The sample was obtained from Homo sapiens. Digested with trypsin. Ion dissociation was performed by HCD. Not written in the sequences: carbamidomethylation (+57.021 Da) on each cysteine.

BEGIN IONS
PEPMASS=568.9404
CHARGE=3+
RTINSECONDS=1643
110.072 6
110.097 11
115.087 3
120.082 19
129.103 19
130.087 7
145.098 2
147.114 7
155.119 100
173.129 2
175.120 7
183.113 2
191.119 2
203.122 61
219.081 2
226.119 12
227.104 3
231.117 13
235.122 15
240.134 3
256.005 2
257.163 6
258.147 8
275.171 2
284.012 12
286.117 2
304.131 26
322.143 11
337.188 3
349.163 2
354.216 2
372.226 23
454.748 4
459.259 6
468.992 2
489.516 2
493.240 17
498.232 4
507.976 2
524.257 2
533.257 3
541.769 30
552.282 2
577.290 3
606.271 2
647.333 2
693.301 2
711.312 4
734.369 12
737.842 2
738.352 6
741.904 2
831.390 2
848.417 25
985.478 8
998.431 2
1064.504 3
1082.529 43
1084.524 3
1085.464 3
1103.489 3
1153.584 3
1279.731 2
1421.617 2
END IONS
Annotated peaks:
* 110.072 = imm(H)
* 120.082 = imm(F)
* 129.103 = y1-H2O
* 130.087 = y1-NH3
* 147.114 = y1
* 203.122 = a2
* 219.081 = internal-MS
* 226.119 = internal-PQ
* 231.117 = b2
* 235.122 = internal-PH
* 257.163 = y2-H2O
* 258.147 = y2-NH3
* 275.171 = y2
* 304.131 = internal-SSF-H2O
* 322.143 = internal-SSF
* 349.163 = internal-PHN
* 354.216 = y3-H2O
* 372.226 = y3
* 459.259 = y4
* 493.240 = y9++
* 533.257 = y10-NH3++
* 541.769 = y10++
* 577.290 = y11++
* 647.333 = y6
* 734.369 = y7
* 831.390 = y8-NH3
* 848.417 = y8
* 985.478 = y9
* 1064.504 = y10-H2O
* 1082.529 = y10
Interpretation: VMSSFAPHNSSTSPQK
Assignment confidence: 99%
Runners-up: none found
Modifications: none | Molecular formula: C72H113N21O25S | Precursor mass error: +3.3 ppm | Bond coverage: 11 of 15 | Organism: Homo sapiens | Observed mass: 1703.799 Da | Residues whose order the peaks leave open: V1-M2, S3-F5, S11-T12